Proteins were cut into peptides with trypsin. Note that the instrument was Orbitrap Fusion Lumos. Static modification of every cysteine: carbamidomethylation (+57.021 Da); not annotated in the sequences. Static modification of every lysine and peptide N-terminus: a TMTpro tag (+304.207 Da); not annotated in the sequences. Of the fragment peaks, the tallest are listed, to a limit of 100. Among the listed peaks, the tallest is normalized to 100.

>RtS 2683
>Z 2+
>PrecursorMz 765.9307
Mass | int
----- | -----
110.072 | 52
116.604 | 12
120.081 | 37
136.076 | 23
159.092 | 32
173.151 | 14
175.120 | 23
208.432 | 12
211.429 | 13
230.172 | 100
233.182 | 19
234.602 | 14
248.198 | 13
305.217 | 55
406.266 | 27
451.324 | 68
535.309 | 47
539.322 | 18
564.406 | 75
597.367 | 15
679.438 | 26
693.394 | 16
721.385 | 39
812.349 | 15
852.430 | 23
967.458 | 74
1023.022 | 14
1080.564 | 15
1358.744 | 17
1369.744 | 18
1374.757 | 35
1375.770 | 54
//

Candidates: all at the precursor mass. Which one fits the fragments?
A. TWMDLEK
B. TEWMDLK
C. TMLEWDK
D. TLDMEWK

TEWMDLK, listed as B. Matched b and y fragment ions: 2 for A, 8 for B, 2 for C and 2 for D.

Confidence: very strong, 99%
Peaks accounted for: imm(W) (159.092) | whole tag (305.217) | b1 (406.266) | y1 (451.324) | b2 (535.309) | y2 (564.406) | y3 (679.438) | a3 (693.394) | b3 (721.385) | b4 (852.430) | b5 (967.458)